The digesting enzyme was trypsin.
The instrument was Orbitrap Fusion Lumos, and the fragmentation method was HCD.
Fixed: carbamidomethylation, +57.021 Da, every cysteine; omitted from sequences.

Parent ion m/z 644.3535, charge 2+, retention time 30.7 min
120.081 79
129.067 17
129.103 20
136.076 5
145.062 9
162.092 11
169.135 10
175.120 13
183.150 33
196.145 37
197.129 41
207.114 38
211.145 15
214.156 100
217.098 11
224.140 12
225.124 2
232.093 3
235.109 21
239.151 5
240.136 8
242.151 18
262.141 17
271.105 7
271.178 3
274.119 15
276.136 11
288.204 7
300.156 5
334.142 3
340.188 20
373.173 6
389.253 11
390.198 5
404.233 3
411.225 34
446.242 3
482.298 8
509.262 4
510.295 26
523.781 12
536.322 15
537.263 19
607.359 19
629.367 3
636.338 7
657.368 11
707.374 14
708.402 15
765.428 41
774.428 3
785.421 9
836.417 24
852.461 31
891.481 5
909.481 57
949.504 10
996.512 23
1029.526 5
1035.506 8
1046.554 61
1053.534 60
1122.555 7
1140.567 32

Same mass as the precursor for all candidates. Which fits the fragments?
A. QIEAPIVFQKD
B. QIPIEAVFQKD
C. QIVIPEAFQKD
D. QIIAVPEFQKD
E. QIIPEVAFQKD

Final answer: B, QIPIEAVFQKD. Per candidate, the matched b and y ions number 7 for A, 10 for B, 6 for C, 6 for D and 8 for E.

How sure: very high, 99%
Labelled peaks: 214.156 -> a2, 120.081 -> immonium F, 1046.554 -> y9, 411.225 -> internal PIEA, 510.295 -> internal PIEAV, 836.417 -> y7, 340.188 -> internal PIE, 537.263 -> y4, 242.151 -> b2, 262.141 -> y2, 707.374 -> y6, 224.140 -> b2-H2O, 523.781 -> y9++, 949.504 -> y8, 636.338 -> y5, 373.173 -> y3-NH3, 390.198 -> y3, 1029.526 -> y9-NH3, 300.156 -> internal EAV, 446.242 -> internal AVFQ, 404.233 -> internal FQK, 225.124 -> b2-NH3